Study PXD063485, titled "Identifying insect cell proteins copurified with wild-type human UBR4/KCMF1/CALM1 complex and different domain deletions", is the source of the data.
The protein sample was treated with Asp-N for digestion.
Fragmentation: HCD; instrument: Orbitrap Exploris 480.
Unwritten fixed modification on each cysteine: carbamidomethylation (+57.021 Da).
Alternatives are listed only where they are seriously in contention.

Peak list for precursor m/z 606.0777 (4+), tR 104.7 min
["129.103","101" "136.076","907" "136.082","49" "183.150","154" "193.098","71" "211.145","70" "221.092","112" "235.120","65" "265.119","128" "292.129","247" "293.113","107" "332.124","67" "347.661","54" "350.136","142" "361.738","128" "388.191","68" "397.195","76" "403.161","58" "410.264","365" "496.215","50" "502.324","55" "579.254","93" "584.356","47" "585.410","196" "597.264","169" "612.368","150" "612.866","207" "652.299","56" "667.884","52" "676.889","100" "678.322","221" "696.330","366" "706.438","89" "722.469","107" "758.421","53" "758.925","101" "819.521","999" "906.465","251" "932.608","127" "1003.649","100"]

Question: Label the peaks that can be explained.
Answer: y5 (585.41), y6 (722.47), y6++ (361.74), y7 (819.52), y7++ (410.26), y8 (932.61), y9 (1003.65), y9++ (502.32), y11++ (612.37), y12++ (676.89), y13++ (758.42), b5 (496.22), b6 (597.26), b7 (696.33), b8++ (397.20), b9 (906.47), y12-H2O++ (667.88), b6-H2O (579.25), b7-H2O (678.32), b8-H2O++ (388.19), internal-PI-CO (183.15), internal-GY-CO (193.10), internal-PI (211.15), internal-GY (221.09), internal-PH (235.12), internal-YE-CO (265.12), internal-GYA (292.13), internal-YE (293.11), internal-YEG-H2O (332.12), internal-YEG (350.14), imm Y (136.08), y11++ M+1 (612.87)

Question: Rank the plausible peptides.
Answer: DGVSHTVPIYEGYALPHAILRL (firm)

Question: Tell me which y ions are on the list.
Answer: y5, y6, y7, y8, y9, y11, y12 and y13.